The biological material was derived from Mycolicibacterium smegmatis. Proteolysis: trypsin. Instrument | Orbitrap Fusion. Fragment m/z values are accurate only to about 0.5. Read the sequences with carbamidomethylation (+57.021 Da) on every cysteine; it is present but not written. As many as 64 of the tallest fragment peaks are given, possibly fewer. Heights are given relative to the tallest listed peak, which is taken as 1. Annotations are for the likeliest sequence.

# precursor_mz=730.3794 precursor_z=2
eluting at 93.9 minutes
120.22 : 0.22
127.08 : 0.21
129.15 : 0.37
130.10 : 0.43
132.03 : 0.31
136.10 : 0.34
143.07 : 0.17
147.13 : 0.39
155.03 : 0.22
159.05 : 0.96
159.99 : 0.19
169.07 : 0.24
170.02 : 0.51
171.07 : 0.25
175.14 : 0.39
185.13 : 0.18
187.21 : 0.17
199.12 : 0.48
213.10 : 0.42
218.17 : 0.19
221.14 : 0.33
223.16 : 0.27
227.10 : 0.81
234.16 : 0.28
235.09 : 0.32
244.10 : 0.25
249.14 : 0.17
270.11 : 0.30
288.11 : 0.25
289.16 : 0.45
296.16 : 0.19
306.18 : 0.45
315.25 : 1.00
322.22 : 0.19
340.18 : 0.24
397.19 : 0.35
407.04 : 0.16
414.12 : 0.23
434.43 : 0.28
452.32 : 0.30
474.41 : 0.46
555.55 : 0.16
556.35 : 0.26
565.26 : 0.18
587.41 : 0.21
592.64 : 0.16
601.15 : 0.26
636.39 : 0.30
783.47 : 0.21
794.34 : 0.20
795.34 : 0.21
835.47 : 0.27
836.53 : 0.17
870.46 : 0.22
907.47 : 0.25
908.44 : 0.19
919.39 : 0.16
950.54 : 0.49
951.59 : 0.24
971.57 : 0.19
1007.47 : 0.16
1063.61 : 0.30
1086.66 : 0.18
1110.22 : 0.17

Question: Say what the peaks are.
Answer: 175.14 [y1 +R], 288.11 [y2 +L], 474.41 [y3 +W], 835.47 [y6 +LFT], 950.54 [y7 +D], 1063.61 [y8 +I], 601.15 [y9²⁺ +H], 397.19 [b3 +MQH], 120.22 [immonium F], 159.05 [immonium W], 836.53 [y6 iso1], 951.59 [y7 iso1]

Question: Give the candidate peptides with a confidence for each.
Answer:
1) MQHIDLFTWLR [0.99]